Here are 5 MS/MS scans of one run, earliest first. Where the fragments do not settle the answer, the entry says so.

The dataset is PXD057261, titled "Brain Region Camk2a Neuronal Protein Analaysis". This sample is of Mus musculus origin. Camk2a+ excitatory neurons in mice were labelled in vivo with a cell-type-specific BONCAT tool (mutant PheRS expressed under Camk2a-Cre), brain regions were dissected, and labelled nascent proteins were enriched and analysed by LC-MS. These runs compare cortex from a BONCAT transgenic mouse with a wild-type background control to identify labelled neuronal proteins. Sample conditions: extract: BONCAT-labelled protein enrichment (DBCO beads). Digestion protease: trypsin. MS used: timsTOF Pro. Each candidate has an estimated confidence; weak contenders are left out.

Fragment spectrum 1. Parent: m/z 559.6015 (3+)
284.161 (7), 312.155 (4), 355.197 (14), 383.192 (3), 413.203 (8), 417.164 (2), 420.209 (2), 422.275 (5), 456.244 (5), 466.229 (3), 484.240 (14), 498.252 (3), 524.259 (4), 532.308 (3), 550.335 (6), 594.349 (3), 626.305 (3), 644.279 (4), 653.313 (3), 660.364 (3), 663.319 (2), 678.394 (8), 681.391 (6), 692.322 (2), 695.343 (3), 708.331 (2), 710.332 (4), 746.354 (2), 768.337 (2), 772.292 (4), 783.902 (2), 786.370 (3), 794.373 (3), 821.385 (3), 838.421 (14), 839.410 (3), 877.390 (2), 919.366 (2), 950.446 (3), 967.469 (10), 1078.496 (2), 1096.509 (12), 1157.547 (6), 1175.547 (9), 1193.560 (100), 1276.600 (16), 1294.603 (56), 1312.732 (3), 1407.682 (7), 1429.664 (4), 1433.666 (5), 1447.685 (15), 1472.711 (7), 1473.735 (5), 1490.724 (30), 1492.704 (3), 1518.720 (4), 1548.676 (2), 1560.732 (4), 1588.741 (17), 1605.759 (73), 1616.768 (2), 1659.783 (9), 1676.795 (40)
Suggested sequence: ADTLT[Dehydrated]PEEC[Carbamidomethyl]QQFKK (60%) / ADT[Dehydrated]LTPEEC[Carbamidomethyl]QQFKK (15%) / AD[Dehydrated]TLTPEEC[Carbamidomethyl]QQFKK (10%) / none of these (15%)
Observed mass: 1675.783 Da
Fragment ions for the leading candidate:
422.275 → y3+
550.335 → y4+
678.394 → y5+
838.421 → y6+
967.469 → y7+
1096.509 → y8+
1193.560 → y9+
1276.600 → y10+
695.343 → y11++
1490.724 → y12+
1605.759 → y13+
484.240 → b5+
710.332 → b7+
950.446 → y7-NH3+
1078.496 → y8-H2O+
1175.547 → y9-H2O+
1472.711 → y12-H2O+
1588.741 → y13-NH3+
794.373 → y13-H2O++
383.192 → b4-H2O+
466.229 → b5-H2O+
692.322 → b7-H2O+
456.244 → a5+
1676.795 → parent+
413.203 → internal-DTLT[Dehydrated]
772.292 → internal-PEEC[Carbamidomethyl]QQ

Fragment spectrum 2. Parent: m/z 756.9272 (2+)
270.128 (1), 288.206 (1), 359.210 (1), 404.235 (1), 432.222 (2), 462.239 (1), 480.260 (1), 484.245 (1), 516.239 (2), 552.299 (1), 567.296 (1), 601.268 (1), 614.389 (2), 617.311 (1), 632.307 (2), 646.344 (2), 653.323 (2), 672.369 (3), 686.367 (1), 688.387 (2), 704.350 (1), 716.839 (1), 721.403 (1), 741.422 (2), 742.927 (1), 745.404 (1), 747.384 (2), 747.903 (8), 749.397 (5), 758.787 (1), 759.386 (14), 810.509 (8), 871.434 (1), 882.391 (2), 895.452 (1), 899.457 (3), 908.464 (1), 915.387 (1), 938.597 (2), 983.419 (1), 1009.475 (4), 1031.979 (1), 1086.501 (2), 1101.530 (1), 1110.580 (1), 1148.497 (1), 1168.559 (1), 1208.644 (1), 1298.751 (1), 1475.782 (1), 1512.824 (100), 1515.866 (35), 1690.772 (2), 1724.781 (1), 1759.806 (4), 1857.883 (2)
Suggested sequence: [Formyl]-SVSC[Carbamidomethyl]LKPVPIVGTK (35%) / none of these (65%)
Observed mass: 1511.840 Da
Fragment ions:
614.389 → y6+
810.509 → y8+
938.597 → y9+
1298.751 → y12+
899.457 → b8+

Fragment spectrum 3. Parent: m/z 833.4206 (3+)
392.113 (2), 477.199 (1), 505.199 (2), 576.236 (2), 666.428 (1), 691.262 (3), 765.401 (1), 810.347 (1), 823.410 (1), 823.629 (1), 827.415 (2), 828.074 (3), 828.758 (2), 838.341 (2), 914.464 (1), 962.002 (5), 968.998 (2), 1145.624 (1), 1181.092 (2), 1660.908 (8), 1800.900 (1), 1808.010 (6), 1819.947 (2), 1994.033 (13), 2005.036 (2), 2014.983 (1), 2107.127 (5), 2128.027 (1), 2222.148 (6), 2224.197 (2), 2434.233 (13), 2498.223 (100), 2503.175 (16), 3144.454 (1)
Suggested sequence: M[Oxidation]EDIADFPVRPSDVW[Trp->Kynurenin]IVTYPK (30%) / none of these (70%)
Observed mass: 2497.240 Da
Fragment ions:
1660.908 → y14+
962.002 → y16++
1994.033 → y17+
2107.127 → y18+
2222.148 → y19+
392.113 → b3+
505.199 → b4+
576.236 → b5+
691.262 → b6+
838.341 → b7+
477.199 → a4+
827.415 → parent-H2O+++
2498.223 → parent+

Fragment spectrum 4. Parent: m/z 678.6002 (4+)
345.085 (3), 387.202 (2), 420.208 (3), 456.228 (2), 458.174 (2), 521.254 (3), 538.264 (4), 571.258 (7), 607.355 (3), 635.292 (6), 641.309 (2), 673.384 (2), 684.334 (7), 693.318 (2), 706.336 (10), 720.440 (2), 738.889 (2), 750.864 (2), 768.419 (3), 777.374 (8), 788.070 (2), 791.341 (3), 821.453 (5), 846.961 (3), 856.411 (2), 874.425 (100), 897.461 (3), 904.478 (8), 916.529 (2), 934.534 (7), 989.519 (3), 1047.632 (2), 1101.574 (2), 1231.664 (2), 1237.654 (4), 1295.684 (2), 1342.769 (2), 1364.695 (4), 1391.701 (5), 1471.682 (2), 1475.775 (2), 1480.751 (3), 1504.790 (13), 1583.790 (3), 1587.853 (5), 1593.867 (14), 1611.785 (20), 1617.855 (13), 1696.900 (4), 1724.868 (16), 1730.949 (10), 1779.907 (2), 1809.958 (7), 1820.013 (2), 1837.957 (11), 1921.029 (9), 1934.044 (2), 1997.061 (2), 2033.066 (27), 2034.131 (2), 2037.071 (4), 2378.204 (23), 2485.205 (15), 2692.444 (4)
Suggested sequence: unknown
Observed mass: 2710.372 Da

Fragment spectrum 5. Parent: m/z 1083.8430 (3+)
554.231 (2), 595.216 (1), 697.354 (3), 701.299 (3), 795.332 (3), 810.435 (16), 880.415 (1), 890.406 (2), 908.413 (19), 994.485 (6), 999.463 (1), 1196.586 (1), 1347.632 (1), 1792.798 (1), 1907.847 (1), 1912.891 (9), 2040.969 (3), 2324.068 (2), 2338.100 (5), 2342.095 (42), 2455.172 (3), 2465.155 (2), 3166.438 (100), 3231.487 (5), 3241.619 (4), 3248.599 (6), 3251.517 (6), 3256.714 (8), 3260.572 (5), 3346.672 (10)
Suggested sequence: LGGS[Phospho]AESLIPGFQPTQGDAFTTPSFSAGTAEK (50%) / none of these (50%)
Observed mass: 3248.507 Da
Fragment ions:
994.485 → y10+
1196.586 → y12+
1912.891 → y19+
2040.969 → y20+
2342.095 → y23+
2455.172 → y24+
595.216 → b6+
795.332 → b8+
908.413 → b9+
880.415 → y9-NH3+
2324.068 → y23-H2O+
697.354 → b8-H3PO4+
810.435 → b9-H3PO4+
890.406 → b9-H2O+